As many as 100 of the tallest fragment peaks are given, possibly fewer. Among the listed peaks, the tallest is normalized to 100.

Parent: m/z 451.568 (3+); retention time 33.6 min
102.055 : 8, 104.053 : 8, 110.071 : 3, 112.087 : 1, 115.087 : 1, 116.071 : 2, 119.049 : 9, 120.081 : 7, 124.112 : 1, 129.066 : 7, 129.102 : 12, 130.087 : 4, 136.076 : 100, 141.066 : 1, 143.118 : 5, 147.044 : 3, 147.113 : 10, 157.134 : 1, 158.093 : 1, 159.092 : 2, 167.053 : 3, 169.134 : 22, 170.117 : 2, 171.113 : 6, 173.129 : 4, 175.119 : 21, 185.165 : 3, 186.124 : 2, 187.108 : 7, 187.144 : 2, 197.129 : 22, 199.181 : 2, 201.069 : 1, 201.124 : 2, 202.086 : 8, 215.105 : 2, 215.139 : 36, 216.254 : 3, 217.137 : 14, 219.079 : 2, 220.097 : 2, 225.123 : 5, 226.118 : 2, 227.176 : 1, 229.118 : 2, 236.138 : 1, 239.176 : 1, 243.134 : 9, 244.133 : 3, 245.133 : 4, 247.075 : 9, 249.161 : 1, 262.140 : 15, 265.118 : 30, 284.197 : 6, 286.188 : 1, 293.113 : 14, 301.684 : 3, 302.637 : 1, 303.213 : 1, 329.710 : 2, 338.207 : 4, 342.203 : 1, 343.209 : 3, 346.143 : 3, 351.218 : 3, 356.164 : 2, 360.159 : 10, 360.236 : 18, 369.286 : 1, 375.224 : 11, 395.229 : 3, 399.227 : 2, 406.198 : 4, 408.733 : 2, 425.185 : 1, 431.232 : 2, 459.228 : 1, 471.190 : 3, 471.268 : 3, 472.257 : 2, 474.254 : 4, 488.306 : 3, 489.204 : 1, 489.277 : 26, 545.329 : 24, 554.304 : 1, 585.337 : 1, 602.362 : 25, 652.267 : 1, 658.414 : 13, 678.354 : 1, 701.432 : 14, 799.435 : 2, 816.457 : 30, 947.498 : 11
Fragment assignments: imm. E 102.06, imm. M 104.05, imm. R-NH3 112.09, imm. Y 136.08, y1-NH3 158.09, y1 175.12, GK internal 186.12, LM-CO internal 217.14, MD-CO internal 219.08, y4-H2O^2+ 236.14, LM internal 245.13, MD internal 247.08, a2 265.12, y2-NH3 286.19, b2 293.11, y5^2+ 301.68, y2 303.21, VIE internal 342.20, y3-NH3 343.21, MDV internal 346.14, y6^2+ 351.22, LMD internal 360.16, y3 360.24, VIEG internal 399.23, b3 406.20, y7^2+ 408.73, LMDV internal 459.23, y4-H2O 471.27, y4-NH3 472.26, y8^2+ 474.25, ELMD internal 489.20, y4 489.28, y5-NH3 585.34, y5 602.36, b5 652.27, y6 701.43, y7-NH3 799.44, y7 816.46, y8 947.50
Candidates, best first:
#1 YELMDVIEGKR [secure, 99%]
Formula: C59H97N15O19S | Matched intensity: 55% | Backbone bonds with an ion: 9 of 10 | Protein: Proteinase inhibitor I25 cystatin (EmuJ_000849600, A0A068Y8P6) | Protein positions: 198-208 | Precursor neutral mass: 1351.682 Da
Probable second peptide in the scan: EILGLLDK, charge 2, m/z 450.77; its peaks: y1 147.11, b2 243.13, y2 262.14, y3 375.22, y4 488.31, y5 545.33, y6 658.41

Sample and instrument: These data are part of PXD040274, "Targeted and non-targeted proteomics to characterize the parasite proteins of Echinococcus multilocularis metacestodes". The analysed material came from Echinococcus multilocularis. Experimental condition: material: metacestode vesicle tissue; method: nanoLC C18, Q Exactive, data-dependent label-free. Protein digestion was performed with trypsin. The fragments were produced by HCD.